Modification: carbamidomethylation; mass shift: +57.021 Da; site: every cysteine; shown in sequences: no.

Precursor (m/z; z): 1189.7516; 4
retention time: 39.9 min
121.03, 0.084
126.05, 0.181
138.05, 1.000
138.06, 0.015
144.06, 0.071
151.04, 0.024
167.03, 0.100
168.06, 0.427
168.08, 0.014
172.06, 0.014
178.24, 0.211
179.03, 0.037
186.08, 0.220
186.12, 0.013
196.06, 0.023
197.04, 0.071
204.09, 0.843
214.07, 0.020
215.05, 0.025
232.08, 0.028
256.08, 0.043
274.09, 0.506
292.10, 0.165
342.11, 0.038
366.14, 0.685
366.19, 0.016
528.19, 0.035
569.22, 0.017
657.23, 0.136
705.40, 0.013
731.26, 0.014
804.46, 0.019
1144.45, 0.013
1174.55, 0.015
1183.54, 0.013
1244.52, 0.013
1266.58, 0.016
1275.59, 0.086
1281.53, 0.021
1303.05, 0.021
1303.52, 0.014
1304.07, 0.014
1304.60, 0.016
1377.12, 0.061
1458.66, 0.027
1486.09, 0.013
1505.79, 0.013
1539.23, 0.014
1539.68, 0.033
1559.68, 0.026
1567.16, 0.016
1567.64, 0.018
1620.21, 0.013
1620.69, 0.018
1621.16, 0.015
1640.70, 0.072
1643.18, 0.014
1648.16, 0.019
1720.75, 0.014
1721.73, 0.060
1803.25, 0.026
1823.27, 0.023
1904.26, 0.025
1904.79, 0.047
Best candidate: unknown

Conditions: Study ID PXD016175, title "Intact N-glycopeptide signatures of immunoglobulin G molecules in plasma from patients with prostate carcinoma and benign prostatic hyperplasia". The sample analysed here came from Homo sapiens. Sample conditions: material: blood plasma, purified IgG; clinical group: prostate carcinoma; extract: HILIC N-glycopeptide enrichment. Proteolysis: trypsin. Fragmentation was carried out by HCD, with Orbitrap Fusion Lumos as the instrument.